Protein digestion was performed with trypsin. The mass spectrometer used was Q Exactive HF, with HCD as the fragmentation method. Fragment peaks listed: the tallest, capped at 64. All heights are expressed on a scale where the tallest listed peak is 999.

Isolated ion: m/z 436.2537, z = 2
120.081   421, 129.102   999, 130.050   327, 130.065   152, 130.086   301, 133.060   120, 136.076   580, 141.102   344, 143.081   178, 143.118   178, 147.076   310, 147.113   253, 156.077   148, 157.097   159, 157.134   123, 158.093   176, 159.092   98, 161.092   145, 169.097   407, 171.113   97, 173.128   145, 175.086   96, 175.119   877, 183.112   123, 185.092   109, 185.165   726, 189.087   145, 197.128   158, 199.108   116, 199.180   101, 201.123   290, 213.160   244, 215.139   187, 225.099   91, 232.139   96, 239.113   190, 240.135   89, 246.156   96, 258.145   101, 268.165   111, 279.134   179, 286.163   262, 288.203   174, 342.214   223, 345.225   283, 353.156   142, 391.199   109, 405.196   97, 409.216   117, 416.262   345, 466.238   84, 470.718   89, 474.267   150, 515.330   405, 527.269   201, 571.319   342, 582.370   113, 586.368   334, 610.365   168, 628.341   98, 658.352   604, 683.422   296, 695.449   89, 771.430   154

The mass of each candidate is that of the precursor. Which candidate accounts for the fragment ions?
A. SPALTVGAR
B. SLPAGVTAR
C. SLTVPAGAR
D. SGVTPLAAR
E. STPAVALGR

Best fit: E
The matched b and y ions number 3 for A, 3 for B, 3 for C, 2 for D and 9 for E.

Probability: 99%
What each peak is: y1-NH3 at 158.093 | a2 at 161.092 | y1 at 175.119 | b2 at 189.087 | y2 at 232.139 | a3 at 258.145 | int. PAV at 268.165 | y7^2+ at 342.214 | y3 at 345.225 | y4 at 416.262 | y5 at 515.330 | y6 at 586.368 | y7 at 683.422